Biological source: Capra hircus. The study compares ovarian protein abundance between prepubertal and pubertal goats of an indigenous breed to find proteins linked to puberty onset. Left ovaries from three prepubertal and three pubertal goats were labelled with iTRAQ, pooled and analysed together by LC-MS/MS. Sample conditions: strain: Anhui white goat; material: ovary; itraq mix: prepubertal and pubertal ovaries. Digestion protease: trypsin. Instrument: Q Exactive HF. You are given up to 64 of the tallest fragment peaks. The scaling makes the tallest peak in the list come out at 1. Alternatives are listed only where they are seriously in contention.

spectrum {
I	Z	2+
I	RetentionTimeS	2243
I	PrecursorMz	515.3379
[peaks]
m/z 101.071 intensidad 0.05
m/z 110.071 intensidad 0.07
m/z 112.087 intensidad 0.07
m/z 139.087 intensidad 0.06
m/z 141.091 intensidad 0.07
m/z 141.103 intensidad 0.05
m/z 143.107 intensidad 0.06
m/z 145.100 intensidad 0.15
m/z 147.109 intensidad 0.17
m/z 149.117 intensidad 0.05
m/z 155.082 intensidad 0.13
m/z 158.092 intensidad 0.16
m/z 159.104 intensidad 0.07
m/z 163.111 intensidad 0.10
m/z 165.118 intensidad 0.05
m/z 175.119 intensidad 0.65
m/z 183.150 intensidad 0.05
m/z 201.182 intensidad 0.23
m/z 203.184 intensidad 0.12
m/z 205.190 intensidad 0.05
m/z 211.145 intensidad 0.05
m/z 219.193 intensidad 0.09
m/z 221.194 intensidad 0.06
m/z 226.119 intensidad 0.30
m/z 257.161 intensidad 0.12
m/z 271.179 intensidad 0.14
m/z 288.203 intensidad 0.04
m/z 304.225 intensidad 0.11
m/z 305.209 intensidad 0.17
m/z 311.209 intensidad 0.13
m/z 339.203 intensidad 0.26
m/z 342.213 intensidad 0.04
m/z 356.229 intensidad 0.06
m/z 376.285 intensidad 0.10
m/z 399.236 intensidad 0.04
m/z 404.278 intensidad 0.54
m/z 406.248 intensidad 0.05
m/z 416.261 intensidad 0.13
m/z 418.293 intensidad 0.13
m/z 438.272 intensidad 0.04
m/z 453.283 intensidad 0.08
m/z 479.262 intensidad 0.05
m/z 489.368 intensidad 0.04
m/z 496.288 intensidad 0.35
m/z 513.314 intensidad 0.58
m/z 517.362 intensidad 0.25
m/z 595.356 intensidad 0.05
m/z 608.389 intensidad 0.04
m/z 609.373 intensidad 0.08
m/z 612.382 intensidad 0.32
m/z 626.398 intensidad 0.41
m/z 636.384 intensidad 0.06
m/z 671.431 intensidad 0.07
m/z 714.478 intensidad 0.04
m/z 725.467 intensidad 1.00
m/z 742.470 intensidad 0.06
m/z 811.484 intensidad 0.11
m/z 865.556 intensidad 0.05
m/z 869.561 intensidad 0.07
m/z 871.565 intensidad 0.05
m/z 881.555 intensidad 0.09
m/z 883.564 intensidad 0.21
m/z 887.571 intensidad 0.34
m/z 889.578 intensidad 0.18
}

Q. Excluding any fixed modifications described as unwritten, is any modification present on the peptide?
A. Yes, it has an iTRAQ 8-plex tag on the N-terminus.

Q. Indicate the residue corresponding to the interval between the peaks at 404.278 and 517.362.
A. Peak-to-peak difference 113.084; matches leucine or isoleucine (L/I), residue mass 113.084.

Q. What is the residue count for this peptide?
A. Peptide length = 7 residues.

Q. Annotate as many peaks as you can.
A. y1 at 175.119, y2 at 288.203, y4 at 416.261, y5 at 513.314, y5^2 at 257.161, y6 at 626.398, b1 at 404.278, b2 at 517.362, b5 at 742.470, y1-NH3 at 158.092, y2-NH3 at 271.179, y3-NH3 at 342.213, y4-NH3 at 399.236, y5-NH3 at 496.288, y6-NH3 at 609.373, a1 at 376.285, a2 at 489.368, a5 at 714.478, internal PGA at 226.119, internal LPGA at 339.203, Imm-R-NH3 at 112.087

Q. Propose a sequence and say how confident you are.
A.
#1 [iTRAQ8plex]-VLPGALR (prob. 98%)

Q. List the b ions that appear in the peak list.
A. b1, b2 and b5.

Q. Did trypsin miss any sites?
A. Zero.

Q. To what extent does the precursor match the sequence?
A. The calculated m/z comes out at 515.3397, for an error of -3.6 ppm.

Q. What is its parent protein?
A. Ribonuclease inhibitor (A0A8C2S359), residues 292 to 298 (shared; other genes: 5).